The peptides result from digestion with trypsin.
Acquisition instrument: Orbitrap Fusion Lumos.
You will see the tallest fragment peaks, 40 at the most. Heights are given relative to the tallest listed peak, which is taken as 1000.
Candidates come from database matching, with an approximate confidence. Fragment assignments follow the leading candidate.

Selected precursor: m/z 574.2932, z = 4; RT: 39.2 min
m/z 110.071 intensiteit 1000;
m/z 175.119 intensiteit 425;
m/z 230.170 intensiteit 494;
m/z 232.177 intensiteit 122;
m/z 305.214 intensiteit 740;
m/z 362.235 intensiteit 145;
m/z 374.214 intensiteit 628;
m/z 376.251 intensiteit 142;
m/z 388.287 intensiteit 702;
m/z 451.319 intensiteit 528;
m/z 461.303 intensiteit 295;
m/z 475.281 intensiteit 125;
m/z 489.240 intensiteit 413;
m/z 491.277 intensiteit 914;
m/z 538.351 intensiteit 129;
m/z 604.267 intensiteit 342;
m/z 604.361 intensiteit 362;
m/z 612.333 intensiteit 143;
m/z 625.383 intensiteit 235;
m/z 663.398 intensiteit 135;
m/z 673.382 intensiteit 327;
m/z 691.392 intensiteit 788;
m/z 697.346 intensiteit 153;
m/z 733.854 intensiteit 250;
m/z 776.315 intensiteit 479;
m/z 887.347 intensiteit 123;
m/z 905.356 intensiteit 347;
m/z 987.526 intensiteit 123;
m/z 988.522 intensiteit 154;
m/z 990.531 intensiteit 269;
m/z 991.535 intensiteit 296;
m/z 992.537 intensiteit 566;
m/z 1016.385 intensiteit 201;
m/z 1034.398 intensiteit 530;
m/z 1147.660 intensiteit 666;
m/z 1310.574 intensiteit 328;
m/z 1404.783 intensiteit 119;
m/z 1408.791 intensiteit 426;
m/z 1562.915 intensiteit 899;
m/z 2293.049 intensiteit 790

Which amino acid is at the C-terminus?
Residue: arginine (R).

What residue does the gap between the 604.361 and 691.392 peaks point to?
The gap amounts to 87.031; the matching residue is serine (S) at residue mass 87.032.

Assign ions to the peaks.
y1 +R (175.119) | y3 +QA (374.214) | y4 +D (489.240) | y5 +D (604.267) | y7 +GD (776.315) | y8 +E (905.356) | y9 +E (1034.398) | y10++ +K[+304.2071] (733.854) | b1 +[+304.2071]-A (376.251) | b2 +D (491.277) | b3 +L (604.361) | b4 +S (691.392) | y8-H2O (887.347) | y9-H2O (1016.385) | b4-H2O (673.382) | a4 (663.398) | immonium H (110.071) | cleaved tag (305.214)

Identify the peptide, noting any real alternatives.
- [+304.2071]-ADLSHK[+304.2071]EEGDDDQAR, probability 99%

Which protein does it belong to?
WD repeat and HMG-box DNA-binding protein 1 (Wdhd1, P59328), residues 385 to 399.

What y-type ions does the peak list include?
y1, y3, y4, y5, y7, y8, y9 and y10.

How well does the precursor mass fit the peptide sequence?
Using the theoretical m/z of 574.2931, one obtains an error of +0.2 ppm.

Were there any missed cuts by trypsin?
Total missed: 1 (after K6).